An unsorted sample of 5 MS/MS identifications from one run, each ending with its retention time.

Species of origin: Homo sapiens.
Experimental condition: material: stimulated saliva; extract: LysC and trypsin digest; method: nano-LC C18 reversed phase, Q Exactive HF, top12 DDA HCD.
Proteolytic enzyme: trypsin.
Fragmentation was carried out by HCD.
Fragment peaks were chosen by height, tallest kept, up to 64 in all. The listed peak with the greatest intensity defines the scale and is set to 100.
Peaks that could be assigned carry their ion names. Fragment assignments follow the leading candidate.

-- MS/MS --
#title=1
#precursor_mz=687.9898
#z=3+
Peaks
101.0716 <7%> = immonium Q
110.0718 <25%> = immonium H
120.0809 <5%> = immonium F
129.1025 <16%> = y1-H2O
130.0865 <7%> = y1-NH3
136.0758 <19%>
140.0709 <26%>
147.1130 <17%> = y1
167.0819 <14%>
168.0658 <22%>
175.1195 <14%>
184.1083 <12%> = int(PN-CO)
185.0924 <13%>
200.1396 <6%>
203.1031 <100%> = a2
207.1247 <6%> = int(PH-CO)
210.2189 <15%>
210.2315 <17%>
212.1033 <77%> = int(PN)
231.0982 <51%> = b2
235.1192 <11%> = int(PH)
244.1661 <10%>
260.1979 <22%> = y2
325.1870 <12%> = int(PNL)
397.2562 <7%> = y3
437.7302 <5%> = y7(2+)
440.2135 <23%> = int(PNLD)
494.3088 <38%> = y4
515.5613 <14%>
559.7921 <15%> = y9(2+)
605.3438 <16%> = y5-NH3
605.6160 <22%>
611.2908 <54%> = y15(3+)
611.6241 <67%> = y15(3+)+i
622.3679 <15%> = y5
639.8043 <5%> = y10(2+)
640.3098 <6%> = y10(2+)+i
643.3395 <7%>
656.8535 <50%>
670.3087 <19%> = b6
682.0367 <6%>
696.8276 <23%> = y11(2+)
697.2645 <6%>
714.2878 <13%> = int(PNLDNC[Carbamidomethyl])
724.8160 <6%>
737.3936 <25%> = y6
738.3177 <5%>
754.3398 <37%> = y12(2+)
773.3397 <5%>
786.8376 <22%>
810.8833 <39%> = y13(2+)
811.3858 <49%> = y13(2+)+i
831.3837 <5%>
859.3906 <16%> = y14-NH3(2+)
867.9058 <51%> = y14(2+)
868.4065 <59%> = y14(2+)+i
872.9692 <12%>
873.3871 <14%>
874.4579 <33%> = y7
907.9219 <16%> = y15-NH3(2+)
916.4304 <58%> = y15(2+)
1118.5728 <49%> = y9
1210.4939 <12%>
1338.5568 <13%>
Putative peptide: TQ[Deamidated]PNLDNC[Carbamidomethyl]PFHDQPHLK (prob. 0.99)
RT: 79.7 min

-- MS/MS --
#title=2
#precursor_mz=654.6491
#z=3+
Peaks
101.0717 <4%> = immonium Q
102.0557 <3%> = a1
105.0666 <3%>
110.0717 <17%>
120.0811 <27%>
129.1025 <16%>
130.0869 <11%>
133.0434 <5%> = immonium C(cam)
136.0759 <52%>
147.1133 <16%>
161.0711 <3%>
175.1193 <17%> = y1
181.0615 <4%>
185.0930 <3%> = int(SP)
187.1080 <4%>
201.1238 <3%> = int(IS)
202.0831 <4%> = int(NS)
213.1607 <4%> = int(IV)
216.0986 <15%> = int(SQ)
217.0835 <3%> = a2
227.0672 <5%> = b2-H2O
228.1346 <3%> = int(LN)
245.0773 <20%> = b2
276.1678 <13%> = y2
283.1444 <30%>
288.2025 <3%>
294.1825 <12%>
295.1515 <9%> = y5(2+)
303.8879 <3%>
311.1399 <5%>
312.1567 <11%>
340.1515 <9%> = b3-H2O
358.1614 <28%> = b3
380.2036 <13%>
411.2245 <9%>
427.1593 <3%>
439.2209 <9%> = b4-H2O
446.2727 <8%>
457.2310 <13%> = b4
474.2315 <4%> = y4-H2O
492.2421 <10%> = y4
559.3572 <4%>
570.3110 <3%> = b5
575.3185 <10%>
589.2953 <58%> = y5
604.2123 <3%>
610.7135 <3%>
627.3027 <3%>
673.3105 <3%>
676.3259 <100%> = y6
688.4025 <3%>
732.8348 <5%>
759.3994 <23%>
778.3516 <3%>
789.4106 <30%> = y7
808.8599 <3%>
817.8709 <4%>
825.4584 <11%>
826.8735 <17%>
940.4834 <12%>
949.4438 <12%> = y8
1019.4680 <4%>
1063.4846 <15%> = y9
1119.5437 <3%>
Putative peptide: EDIVLNSQNC[Carbamidomethyl]ISPSETR (prob. 0.99)
RT: 91.6 min

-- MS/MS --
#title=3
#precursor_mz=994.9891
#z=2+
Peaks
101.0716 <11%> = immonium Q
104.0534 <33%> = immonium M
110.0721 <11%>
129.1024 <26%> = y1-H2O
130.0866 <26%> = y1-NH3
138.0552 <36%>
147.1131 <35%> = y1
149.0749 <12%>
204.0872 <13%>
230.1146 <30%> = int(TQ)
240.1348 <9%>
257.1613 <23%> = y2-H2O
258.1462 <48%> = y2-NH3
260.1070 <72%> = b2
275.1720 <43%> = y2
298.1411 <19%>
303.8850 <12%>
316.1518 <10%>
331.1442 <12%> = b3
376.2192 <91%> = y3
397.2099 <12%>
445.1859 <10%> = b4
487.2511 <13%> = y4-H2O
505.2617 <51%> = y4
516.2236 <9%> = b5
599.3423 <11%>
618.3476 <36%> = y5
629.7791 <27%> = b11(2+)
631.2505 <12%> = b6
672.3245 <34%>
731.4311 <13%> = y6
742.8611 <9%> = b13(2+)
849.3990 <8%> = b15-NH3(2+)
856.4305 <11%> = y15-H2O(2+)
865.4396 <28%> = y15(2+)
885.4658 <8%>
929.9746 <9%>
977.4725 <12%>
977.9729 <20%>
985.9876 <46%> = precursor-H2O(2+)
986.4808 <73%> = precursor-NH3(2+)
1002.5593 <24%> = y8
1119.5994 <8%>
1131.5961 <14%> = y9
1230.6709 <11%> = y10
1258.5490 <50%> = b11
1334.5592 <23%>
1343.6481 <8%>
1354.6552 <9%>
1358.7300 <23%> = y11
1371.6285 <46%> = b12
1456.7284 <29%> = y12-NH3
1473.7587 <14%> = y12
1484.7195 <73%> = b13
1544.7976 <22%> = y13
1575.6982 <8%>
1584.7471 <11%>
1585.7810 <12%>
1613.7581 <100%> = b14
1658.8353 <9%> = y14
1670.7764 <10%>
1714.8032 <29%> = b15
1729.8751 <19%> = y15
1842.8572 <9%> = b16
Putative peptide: MQANADQVERDILETQK (prob. 0.99)
RT: 101.8 min

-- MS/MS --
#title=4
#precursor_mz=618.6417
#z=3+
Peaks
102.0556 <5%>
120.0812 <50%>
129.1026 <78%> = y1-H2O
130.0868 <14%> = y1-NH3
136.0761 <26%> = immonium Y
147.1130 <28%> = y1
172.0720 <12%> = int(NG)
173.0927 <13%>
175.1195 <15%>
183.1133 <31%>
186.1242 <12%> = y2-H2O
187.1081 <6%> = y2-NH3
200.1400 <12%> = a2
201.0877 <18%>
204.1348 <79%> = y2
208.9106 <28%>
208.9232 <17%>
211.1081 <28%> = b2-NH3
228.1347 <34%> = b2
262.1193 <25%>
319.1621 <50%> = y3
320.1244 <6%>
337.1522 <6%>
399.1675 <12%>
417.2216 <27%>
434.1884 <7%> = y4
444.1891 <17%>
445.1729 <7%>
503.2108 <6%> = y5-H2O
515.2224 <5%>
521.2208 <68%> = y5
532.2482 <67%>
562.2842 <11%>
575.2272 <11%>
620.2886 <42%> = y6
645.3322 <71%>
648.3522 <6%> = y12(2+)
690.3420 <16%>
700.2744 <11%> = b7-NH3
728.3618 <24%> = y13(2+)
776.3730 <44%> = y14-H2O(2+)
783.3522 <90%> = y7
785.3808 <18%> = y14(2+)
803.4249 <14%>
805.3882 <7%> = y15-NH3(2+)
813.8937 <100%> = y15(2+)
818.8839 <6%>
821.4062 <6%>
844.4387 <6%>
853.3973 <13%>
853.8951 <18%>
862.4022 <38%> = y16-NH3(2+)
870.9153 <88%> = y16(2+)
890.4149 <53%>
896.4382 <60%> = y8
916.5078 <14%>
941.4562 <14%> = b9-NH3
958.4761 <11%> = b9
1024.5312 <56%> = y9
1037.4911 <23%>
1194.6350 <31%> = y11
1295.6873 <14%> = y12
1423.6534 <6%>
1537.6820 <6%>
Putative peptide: INGNC[Carbamidomethyl]TGIKIYVSDDGK (prob. 0.99)
RT: 83.7 min

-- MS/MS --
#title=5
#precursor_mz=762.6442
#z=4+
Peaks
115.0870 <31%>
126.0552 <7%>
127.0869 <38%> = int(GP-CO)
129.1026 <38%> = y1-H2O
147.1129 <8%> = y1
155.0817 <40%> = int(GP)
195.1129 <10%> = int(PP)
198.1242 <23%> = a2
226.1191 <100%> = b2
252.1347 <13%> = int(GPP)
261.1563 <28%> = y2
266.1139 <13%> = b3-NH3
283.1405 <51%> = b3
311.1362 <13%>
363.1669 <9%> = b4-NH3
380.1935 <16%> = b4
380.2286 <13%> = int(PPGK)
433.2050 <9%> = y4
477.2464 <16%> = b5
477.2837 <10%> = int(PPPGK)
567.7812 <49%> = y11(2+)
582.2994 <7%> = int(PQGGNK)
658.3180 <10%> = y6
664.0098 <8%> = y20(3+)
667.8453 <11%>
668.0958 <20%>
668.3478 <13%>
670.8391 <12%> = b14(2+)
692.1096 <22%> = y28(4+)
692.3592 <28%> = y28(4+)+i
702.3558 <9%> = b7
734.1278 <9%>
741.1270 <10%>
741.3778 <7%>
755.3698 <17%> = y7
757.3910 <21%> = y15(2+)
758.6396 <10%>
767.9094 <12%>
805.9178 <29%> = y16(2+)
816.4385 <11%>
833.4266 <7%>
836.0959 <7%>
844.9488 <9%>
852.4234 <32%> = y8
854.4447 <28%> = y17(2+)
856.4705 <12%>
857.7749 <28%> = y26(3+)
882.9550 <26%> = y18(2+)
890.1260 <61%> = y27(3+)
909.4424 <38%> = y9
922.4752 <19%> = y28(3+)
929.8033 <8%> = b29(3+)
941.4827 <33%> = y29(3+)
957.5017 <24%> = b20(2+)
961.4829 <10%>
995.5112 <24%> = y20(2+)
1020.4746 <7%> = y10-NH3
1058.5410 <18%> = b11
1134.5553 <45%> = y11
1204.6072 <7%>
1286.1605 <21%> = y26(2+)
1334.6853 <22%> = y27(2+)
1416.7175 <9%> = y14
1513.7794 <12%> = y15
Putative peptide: PQGPPPQGGNKPQGPPPPGKPQGPPPQGDNK (prob. 0.99)
RT: 47.8 min